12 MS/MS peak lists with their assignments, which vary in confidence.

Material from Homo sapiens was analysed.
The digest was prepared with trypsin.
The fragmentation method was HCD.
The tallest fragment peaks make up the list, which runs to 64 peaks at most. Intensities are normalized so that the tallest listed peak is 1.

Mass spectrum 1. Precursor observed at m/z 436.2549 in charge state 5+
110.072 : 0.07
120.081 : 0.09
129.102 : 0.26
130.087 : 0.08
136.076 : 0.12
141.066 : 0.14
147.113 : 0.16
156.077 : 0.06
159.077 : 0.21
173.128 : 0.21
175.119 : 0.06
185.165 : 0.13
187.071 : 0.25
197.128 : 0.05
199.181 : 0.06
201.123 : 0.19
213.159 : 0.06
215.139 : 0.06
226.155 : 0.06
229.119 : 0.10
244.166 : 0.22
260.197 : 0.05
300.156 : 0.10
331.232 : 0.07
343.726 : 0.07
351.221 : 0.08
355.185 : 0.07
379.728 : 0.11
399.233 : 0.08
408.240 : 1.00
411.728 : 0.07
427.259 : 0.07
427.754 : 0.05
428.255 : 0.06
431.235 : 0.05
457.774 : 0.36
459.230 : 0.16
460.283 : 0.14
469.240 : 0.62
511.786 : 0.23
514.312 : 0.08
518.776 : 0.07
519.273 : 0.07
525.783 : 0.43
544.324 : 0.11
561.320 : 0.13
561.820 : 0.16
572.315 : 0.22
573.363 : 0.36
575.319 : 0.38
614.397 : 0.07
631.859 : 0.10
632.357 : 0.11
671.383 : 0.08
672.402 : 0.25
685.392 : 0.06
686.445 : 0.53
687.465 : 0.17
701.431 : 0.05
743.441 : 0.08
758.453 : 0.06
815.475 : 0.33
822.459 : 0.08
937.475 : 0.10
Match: LDKSQIHDIVLVGGSTRIPK picked at isotope +1
Reliability: strong, 90%
Modified residues: none
Backbone bonds with an ion: 13 of 19
Protein: Heat shock cognate 71 kDa protein (HSPA8, P11142)
Position in protein: 326-345
Fragment ions: 110.072 imm(H), 129.102 y1-18, 130.087 y1-17, 147.113 y1, 185.165 internal IV-28, 201.123 a2, 213.159 internal IV, 226.155 y2-18, 229.119 b2, 244.166 y2, 351.221 y6^2, 379.728 y7^2, 399.233 y8-18^2, 408.240 y8^2, 411.728 b7^2, 457.774 y9^2, 469.240 b8^2, 514.312 y10^2, 525.783 b9^2, 575.319 b10^2, 614.397 y5, 631.859 b11^2, 632.357 b11^2+i, 685.392 b6, 701.431 y6, 758.453 y7, 815.475 y8, 937.475 b8

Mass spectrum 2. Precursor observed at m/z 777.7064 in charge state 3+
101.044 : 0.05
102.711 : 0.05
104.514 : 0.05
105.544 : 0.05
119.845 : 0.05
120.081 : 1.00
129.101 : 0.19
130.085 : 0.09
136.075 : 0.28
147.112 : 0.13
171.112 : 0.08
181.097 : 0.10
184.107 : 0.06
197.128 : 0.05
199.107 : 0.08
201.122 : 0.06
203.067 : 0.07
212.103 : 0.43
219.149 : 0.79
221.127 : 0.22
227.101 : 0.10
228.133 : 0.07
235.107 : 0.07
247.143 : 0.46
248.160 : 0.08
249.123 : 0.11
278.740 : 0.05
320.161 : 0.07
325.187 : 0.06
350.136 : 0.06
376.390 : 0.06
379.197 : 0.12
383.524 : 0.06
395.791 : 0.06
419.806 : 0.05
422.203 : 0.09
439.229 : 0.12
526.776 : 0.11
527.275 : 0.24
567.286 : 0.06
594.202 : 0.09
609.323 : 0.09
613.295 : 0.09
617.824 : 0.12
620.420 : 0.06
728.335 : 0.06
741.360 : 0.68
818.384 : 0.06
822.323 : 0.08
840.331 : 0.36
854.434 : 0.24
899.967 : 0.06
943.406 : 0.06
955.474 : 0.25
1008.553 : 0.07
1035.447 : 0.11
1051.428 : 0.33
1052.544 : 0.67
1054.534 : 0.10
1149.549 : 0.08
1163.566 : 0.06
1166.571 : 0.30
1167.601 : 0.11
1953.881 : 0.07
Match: FVEDSFDPNINPTIGASFMTK picked at isotope +1
Reliability: strong, 90%
Modified residues: none
Backbone bonds with an ion: 12 of 20
Protein: Ras-related protein Rab-22A (RAB22A, Q9UL26)
Position in protein: 25-45
Fragment ions: 120.081 imm(F), 129.101 y1-18, 130.085 y1-17, 147.112 y1, 171.112 internal IG, 181.097 y3-18^2, 184.107 internal PN-28, 199.107 internal PT, 203.067 internal DS, 212.103 internal PN, 219.149 a2, 228.133 internal NI, 235.107 internal SF, 247.143 b2, 248.160 y2, 325.187 internal PNI, 379.197 y3, 439.229 internal PNIN, 526.776 y10^2, 527.275 internal PTIGAS, 613.295 y5, 741.360 y7, 822.323 b7-18, 840.331 b7, 854.434 y8, 955.474 y9, 1051.428 b9, 1052.544 y10, 1149.549 y11-17, 1166.571 y11

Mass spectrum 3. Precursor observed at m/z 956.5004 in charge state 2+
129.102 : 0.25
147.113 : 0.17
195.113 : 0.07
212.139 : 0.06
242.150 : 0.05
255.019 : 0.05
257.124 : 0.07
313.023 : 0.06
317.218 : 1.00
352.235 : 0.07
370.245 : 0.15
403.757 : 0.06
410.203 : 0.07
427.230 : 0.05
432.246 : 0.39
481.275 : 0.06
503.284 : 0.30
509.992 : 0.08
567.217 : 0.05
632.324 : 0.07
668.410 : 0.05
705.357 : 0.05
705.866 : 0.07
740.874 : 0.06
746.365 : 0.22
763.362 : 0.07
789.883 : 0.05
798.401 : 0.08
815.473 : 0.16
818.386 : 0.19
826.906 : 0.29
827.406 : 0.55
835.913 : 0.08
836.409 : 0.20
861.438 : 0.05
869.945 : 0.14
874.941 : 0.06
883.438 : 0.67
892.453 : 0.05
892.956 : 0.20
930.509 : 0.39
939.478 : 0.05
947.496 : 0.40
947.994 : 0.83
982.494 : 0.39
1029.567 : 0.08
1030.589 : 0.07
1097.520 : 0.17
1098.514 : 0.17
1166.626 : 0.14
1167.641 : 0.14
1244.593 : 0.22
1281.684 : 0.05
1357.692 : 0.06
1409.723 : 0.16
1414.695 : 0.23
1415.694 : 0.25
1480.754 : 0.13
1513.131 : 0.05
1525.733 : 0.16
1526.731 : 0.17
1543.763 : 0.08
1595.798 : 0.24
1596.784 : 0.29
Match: KIQQGLFDVHNEAN[+0.9840]GIK
Reliability: very strong, 99%
Modified residues: deamidation on N14
Backbone bonds with an ion: 16 of 16
Protein: Ras-related protein Rab-2B (RAB2B, Q8WUD1)
Position in protein: 170-186
Fragment ions: 129.102 y1-18, 147.113 y1, 242.150 internal IQ, 257.124 internal QQ, 317.218 y3, 352.235 b3-18, 370.245 b3, 427.230 internal IQQG, 432.246 y4, 481.275 b4-17, 503.284 y5, 632.324 y6, 668.410 b6, 705.357 b12^2, 740.874 b13^2, 746.365 y7, 763.362 y14-17^2, 789.883 b14-17^2, 798.401 b14^2, 815.473 b7, 818.386 b15-17^2, 826.906 b15^2, 827.406 y15-17^2, 835.913 y15^2, 874.941 b16-17^2, 883.438 y8, 892.453 y16^2, 930.509 b8, 947.496 precursor-18^2, 947.994 precursor-17^2, 982.494 y9, 1029.567 b9, 1097.520 y10, 1098.514 y10+i, 1166.626 b10, 1244.593 y11, 1357.692 y12, 1409.723 b12, 1414.695 y13, 1415.694 y13+i, 1480.754 b13, 1525.733 y14-17, 1526.731 y14-17+i, 1595.798 b14

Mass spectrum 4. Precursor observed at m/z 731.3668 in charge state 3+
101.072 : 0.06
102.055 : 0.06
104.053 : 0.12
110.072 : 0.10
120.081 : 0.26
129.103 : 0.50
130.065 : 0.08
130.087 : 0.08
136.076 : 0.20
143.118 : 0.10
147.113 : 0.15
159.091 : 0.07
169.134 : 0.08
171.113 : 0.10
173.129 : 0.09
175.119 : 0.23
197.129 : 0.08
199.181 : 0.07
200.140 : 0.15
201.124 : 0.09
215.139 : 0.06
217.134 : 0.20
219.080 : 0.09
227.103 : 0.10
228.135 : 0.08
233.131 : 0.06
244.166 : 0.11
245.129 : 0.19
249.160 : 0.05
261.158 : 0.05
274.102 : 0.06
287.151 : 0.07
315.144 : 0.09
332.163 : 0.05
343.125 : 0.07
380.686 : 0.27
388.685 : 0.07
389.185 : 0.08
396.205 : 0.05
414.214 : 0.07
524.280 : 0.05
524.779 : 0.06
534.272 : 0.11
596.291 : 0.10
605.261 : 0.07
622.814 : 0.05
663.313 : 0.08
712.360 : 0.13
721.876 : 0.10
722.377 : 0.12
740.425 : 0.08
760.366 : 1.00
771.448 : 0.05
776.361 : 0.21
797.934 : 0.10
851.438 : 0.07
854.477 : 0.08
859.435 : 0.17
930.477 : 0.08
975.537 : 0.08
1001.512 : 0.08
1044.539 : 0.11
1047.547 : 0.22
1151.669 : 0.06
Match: GDTSMLKPTLM[+15.9949]AAVPEIMDR
Reliability: very strong, 98%
Modified residues: oxidation on M11
Backbone bonds with an ion: 11 of 19
Protein: Fatty acid CoA ligase Acsl3 (ACSL3, O95573)
Position in protein: 370-389
Fragment ions: 102.055 imm(E), 104.053 imm(M), 175.119 y1, 274.102 b3, 332.163 y5^2, 343.125 b4-18, 380.686 y6^2, 389.185 internal M[+15.9949]AAV, 534.272 y4, 596.291 b11^2, 605.261 b6, 663.313 y5, 712.360 y19^3, 760.366 y6, 859.435 y7, 930.477 y8, 1001.512 y9, 1044.539 b10

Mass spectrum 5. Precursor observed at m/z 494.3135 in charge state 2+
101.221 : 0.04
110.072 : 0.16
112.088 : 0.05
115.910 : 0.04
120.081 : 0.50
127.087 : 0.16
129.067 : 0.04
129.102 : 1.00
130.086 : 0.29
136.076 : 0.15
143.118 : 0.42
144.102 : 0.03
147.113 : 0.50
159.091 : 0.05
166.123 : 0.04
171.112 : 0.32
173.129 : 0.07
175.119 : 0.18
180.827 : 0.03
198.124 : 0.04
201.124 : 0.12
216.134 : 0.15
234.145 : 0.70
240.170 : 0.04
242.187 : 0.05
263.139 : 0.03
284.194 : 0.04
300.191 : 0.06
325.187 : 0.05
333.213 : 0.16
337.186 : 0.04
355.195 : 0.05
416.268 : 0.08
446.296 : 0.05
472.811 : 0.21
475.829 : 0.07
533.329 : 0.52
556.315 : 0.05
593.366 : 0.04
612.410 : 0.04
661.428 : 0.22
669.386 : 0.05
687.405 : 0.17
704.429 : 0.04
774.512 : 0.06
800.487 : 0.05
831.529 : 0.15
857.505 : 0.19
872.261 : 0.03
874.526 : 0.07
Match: [+43.0058]-LGLKSLVSK
Reliability: moderate, 65%
Competing matches: [+43.0058]-LGIKSLVSK [very weak, 35%]
Mass alone cannot separate the I and L versions.
Fragment ions under the best match: 129.102 a1, 130.086 y1-17, 143.118 internal GL-28, 147.113 y1, 171.112 internal GL, 173.129 internal SL-28, 201.124 internal SL, 216.134 y2-18, 234.145 y2, 242.187 internal LK, 300.191 internal SLV, 333.213 y3, 416.268 y8^2, 446.296 y4, 533.329 y5, 661.428 y6, 774.512 y7, 831.529 y8

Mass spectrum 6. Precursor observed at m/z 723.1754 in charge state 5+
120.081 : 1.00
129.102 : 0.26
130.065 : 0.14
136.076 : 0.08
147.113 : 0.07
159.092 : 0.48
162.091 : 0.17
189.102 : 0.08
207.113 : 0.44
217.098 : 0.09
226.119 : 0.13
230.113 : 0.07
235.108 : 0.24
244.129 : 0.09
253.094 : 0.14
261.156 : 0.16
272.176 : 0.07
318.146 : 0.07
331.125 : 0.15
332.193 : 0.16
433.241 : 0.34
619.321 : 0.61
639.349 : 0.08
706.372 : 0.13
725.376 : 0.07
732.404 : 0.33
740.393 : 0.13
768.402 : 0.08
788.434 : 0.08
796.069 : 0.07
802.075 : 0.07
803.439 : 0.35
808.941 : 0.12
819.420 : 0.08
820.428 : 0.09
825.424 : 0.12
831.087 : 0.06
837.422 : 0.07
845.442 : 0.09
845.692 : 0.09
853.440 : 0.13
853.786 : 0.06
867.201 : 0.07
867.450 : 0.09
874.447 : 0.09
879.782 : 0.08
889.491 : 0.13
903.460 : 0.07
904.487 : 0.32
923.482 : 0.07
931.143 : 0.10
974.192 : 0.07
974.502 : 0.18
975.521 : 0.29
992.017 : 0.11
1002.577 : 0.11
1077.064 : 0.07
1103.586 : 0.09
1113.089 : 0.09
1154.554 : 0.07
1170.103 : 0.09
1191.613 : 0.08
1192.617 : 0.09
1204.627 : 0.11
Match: FSTGGDKPAIWLDAGIHAREWVTQATALWTANK
Reliability: very strong, 99%
Modified residues: none
Backbone bonds with an ion: 17 of 32
Protein: Carboxypeptidase A2 (CPA2, P48052)
Position in protein: 163-195
Fragment ions: 120.081 imm(F), 129.102 y1-18, 147.113 y1, 159.092 imm(W), 207.113 a2, 217.098 b2-18, 230.113 internal TQ, 235.108 b2, 244.129 y2-17, 261.156 y2, 318.146 b3-18, 331.125 internal TGGD, 332.193 y3, 433.241 y4, 619.321 y5, 732.404 y6, 803.439 y7, 879.782 b24^3, 903.460 b25^3, 904.487 y8, 923.482 y16^2, 974.502 b10, 975.521 y9, 992.017 y17^2, 1077.064 y19^2, 1103.586 y10, 1170.103 y21^2, 1204.627 y11

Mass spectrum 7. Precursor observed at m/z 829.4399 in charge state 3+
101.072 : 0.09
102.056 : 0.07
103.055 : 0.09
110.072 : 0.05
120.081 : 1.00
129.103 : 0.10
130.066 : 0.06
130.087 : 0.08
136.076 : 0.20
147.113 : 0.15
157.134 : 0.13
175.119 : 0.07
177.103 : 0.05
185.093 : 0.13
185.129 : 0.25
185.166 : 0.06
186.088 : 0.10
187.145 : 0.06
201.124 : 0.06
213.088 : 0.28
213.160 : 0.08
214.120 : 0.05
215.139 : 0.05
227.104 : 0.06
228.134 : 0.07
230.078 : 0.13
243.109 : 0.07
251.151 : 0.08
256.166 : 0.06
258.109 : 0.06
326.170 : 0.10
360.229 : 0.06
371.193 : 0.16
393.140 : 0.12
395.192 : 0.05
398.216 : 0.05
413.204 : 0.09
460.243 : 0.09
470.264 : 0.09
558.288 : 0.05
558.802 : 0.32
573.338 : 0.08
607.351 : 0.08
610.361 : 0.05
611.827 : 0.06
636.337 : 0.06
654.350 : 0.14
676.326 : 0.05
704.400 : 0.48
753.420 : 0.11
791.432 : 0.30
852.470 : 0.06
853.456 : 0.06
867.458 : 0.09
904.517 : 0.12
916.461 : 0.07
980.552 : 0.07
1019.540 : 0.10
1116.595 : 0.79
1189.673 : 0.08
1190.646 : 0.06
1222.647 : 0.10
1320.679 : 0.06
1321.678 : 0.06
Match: LAADPSVVNLGQGFPDISPPTYVK picked at isotope +1
Reliability: strong, 90%
Modified residues: none
Backbone bonds with an ion: 16 of 23
Protein: Kynurenine--oxoglutarate transaminase 3 (KYAT3, Q6YP21)
Position in protein: 59-82
Fragment ions: 101.072 imm(Q), 120.081 imm(F), 129.103 y1-18, 130.087 y1-17, 136.076 imm(Y), 147.113 y1, 157.134 a2, 185.093 internal PS, 185.129 b2, 186.088 internal GQ, 201.124 internal IS, 213.088 internal DP, 214.120 internal VN, 228.134 internal NL, 243.109 internal GQG, 256.166 b3, 258.109 internal AAD, 326.170 internal PDI, 371.193 b4, 413.204 internal PDIS, 558.802 y10^2, 607.351 y5, 610.361 internal PSVVNL, 636.337 b7-18, 654.350 b7, 704.400 y6, 753.420 b8, 791.432 y7, 867.458 b9, 904.517 y8, 980.552 b10, 1019.540 y9, 1116.595 y10, 1222.647 b13, 1320.679 y12, 1321.678 y12+i

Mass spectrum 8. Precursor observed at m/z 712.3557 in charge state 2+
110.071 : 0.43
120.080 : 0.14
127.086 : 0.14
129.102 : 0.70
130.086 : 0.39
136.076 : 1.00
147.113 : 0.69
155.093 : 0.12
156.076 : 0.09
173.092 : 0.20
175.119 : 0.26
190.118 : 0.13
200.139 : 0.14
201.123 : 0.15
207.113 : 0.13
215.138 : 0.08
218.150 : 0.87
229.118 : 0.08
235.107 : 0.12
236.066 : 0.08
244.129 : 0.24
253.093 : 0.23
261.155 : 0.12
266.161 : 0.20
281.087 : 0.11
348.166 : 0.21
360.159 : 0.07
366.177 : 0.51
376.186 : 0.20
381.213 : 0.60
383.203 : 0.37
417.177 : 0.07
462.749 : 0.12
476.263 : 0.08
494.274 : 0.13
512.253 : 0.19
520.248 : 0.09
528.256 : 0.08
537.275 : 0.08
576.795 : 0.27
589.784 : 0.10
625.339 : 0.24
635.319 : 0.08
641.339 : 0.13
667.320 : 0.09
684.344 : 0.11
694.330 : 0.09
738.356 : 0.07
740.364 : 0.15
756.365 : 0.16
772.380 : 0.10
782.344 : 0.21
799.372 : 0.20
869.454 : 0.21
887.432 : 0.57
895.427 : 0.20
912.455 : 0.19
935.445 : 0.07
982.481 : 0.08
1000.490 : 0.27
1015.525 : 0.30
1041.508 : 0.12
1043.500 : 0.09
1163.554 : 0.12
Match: [+43.0058]-LDHKFDLMYAK
Reliability: strong, 95%
Modified residues: carbamylation on the N-terminus
Backbone bonds with an ion: 9 of 10
Fragment ions: 110.071 imm(H), 120.080 imm(F), 129.102 a1, 130.086 y1-17, 136.076 imm(Y), 147.113 y1, 200.139 y2-18, 201.123 y2-17, 207.113 internal YA-28, 218.150 y2, 229.118 internal DL, 235.107 internal YA, 244.129 a2, 253.093 internal DH, 266.161 internal HK, 360.159 internal DLM, 376.186 internal FDL, 381.213 y3, 512.253 y4, 520.248 b4-17, 528.256 internal DHKF, 537.275 b4, 576.795 y9^2, 625.339 y5, 667.320 b5-17, 684.344 b5, 740.364 y6, 782.344 b6-17, 799.372 b6, 887.432 y7, 895.427 b7-17, 912.455 b7, 1015.525 y8, 1043.500 b8

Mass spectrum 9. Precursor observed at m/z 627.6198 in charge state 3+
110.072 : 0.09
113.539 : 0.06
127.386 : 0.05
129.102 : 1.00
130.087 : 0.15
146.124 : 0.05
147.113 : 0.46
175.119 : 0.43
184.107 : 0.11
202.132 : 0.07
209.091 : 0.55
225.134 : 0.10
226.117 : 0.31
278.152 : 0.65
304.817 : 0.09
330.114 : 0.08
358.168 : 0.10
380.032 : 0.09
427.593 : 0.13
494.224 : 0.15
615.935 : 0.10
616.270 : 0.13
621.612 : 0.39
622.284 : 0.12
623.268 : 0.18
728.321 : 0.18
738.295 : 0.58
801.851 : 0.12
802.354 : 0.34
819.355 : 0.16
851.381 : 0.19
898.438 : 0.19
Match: NKDEKYNHIDESEMK picked at isotope +1
Reliability: strong, 90%
Modified residues: none
Backbone bonds with an ion: 8 of 14
Protein: Heat shock protein 105 kDa (HSPH1, Q92598)
Position in protein: 735-749
Fragment ions: 110.072 imm(H), 129.102 y1-18, 130.087 y1-17, 147.113 y1, 225.134 b2-18, 226.117 b2-17, 278.152 y2, 358.168 b3, 494.224 y4, 621.612 precursor-17^3, 623.268 y5, 728.321 b12-18^2, 738.295 y6, 801.851 b13^2, 802.354 b13^2+i, 819.355 y13^2, 851.381 y7

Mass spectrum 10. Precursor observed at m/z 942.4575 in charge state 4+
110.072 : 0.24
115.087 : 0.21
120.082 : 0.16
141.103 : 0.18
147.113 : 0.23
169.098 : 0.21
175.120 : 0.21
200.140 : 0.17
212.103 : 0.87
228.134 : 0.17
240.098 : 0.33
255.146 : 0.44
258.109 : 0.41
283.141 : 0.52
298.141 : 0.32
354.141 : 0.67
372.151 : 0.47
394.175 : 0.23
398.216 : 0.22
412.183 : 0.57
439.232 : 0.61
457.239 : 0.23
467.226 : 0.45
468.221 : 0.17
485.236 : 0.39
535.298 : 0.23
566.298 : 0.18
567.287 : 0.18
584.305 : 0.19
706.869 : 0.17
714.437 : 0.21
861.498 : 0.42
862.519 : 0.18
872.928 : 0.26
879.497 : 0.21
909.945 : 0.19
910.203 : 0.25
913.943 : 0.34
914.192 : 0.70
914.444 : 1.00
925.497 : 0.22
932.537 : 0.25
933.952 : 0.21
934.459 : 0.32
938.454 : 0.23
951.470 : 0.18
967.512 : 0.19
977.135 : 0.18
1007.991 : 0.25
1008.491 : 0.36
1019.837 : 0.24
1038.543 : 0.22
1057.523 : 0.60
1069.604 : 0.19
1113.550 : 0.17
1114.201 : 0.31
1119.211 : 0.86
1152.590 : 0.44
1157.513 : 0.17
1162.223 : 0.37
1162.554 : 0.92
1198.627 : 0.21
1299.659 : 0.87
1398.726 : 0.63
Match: GGPAEGQLQENDRVAMVNGVSMDNVEHAFAVQQLR
Reliability: strong, 90%
Modified residues: none
Backbone bonds with an ion: 15 of 34
Protein: Tight junction protein 1 (TJP1, Q07157)
Position in protein: 62-96
Fragment ions: 110.072 imm(H), 120.082 imm(F), 175.120 y1, 212.103 b3, 240.098 internal AEG-18, 255.146 a4, 258.109 internal AEG, 283.141 b4, 298.141 internal PAE, 354.141 internal QEN-18, 372.151 internal QEN, 394.175 b5-18, 412.183 b5, 485.236 internal LQEN, 535.298 y9^2, 714.437 y6, 861.498 y7, 872.928 y15^2, 913.943 y16-17^2, 932.537 y8, 933.952 b18^2, 934.459 b18^2+i, 977.135 y26^3, 1007.991 y18^2, 1008.491 y18^2+i, 1019.837 y27^3, 1057.523 y19^2, 1069.604 y9, 1119.211 y30^3, 1162.223 y31^3, 1162.554 y31^3+i, 1198.627 y10

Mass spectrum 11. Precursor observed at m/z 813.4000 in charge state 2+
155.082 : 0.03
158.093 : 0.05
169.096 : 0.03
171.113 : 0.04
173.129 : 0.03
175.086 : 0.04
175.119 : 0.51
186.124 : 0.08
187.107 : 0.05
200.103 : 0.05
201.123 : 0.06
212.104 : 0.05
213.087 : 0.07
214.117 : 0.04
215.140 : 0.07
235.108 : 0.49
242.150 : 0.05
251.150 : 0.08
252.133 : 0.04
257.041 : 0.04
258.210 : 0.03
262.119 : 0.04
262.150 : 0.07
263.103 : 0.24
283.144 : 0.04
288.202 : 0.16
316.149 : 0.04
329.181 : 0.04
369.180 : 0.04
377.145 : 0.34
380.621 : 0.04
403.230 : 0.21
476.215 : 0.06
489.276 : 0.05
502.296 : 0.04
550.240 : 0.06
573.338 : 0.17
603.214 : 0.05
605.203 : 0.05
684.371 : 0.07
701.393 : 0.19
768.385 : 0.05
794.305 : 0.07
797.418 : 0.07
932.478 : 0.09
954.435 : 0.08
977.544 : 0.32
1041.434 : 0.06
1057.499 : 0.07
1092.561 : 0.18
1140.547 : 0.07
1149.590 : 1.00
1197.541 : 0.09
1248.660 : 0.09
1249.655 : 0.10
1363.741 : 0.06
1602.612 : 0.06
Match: DFNVGDYIQAVLDR picked at isotope +1
Reliability: strong, 90%
Modified residues: none
Backbone bonds with an ion: 10 of 13
Protein: Glycogen phosphorylase, liver form (PYGL, P06737)
Position in protein: 257-270
Fragment ions: 158.093 y1-17, 171.113 internal AV, 175.119 y1, 186.124 internal NV-28, 200.103 internal QA, 214.117 internal NV, 235.108 a2, 242.150 internal IQ, 262.119 internal FN, 263.103 b2, 377.145 b3, 403.230 y3, 476.215 b4, 489.276 y8^2, 502.296 y4, 573.338 y5, 684.371 y6-17, 701.393 y6, 794.305 b7-17, 977.544 y8, 1092.561 y9, 1149.590 y10, 1248.660 y11, 1249.655 y11+i

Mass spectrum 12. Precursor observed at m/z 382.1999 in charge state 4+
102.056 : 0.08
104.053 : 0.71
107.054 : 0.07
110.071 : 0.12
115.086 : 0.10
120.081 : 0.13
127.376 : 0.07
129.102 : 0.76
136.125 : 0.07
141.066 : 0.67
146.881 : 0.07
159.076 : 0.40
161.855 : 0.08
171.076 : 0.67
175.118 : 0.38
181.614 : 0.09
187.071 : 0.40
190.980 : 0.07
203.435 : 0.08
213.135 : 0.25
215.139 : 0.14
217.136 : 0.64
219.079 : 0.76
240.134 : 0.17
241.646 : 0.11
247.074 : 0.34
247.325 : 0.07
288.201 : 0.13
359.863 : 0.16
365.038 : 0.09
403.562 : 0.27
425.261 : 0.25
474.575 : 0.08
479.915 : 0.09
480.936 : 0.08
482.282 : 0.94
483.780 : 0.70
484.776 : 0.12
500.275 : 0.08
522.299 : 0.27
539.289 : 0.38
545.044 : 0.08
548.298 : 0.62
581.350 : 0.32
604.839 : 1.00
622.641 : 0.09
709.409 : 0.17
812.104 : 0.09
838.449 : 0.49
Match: ADMLEKEQVGHIR
Reliability: very strong, 99%
Modified residues: none
Backbone bonds with an ion: 11 of 12
Protein: Serine/threonine-protein kinase 38 (STK38, Q15208)
Position in protein: 123-135
Fragment ions: 102.056 imm(E), 104.053 imm(M), 110.071 imm(H), 159.076 a2, 175.118 y1, 187.071 b2, 213.135 y3^2, 219.079 internal DM-28, 241.646 y4^2, 247.074 internal DM, 288.201 y2, 403.562 y10^3, 425.261 y3, 482.282 y4, 483.780 y8^2, 539.289 y9-18^2, 548.298 y9^2, 581.350 y5, 604.839 y10^2, 709.409 y6, 838.449 y7